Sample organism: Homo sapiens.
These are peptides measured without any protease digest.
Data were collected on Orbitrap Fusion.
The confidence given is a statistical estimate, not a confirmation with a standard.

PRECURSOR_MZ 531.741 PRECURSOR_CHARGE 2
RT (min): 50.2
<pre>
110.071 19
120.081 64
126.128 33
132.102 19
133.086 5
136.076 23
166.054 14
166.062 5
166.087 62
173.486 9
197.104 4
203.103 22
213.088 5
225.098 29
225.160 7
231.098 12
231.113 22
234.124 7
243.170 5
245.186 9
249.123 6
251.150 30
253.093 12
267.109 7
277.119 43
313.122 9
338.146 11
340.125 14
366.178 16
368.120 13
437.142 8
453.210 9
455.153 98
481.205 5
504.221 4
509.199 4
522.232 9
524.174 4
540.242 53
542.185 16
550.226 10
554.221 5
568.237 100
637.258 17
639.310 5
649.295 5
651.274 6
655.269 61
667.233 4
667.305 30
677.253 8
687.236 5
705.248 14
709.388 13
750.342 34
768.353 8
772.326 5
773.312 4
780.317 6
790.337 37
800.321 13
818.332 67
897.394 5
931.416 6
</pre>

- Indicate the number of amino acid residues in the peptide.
  A total of 9 residues.

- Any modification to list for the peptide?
  No, nothing to report.

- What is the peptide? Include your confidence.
  SHDDIVTEF
Posterior probability: 99%
Lower-ranked matches: none in contention

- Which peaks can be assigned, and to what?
  110.071  imm. H
120.081  imm. F
166.087  y1+
197.104  a2+
203.103  internal TE-CO
213.088  internal TE-H2O
225.098  b2+
231.098  internal TE
253.093  internal HD
277.119  y2-H2O+
340.125  b3+
368.120  internal HDD
437.142  b4-H2O+
455.153  b4+
481.205  internal HDDI
550.226  b5-H2O+
568.237  b5+
639.310  a6+
649.295  b6-H2O+
667.305  b6+
750.342  b7-H2O+
768.353  b7+
897.394  b8+
Looks chimeric with: LHDSSDYLL, charge 2, m/z 531.76; its peaks: y1+ 132.102, y2+ 245.186, b2+ 251.150, b3+ 366.178, b4+ 453.210, b5+ 540.242, b6+ 655.269, b7+ 818.332, b8+ 931.416